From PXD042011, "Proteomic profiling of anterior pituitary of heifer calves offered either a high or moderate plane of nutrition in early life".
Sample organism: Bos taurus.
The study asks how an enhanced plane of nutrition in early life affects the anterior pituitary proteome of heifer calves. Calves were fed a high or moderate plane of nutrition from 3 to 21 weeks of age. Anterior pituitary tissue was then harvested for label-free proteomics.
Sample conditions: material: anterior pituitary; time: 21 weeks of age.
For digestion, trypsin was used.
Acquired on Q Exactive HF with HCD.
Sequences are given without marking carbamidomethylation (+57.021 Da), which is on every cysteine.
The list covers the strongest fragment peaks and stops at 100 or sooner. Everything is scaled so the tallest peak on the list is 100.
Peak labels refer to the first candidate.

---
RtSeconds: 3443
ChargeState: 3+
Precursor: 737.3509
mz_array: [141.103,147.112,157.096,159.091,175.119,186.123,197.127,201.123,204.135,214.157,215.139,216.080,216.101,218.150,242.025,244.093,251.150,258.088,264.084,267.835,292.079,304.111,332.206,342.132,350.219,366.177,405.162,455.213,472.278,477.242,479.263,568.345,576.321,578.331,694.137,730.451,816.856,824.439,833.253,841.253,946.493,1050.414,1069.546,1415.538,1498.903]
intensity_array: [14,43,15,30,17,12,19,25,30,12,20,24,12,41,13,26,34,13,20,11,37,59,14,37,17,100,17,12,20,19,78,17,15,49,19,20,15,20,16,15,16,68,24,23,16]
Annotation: 147.112 y1 +K, 218.150 y2 +A, 1050.414 y8, 816.856 y13²⁺, 366.177 b3 +DIH, 479.263 b4 +L, 578.331 b5 +V, 201.123 a2, 342.132 int PED, 350.219 int HLV, 455.213 int PEDI, 159.091 immonium W
Likeliest peptide: DIHLVPEDIKPCCNWDAK (0.90)
Formula: C96H148N26O30S2; Mass error: +0.6 ppm; Share of listed intensity explained: 44%; Protein match: Putative helicase MOV-10 (MOV10, Q0V8H6); Location: 584-601; Taxon: Bos taurus; Precursor neutral mass: 2209.031 Da; Order not fixed by the main ion series: D1-H3, P6-K10, P11-D16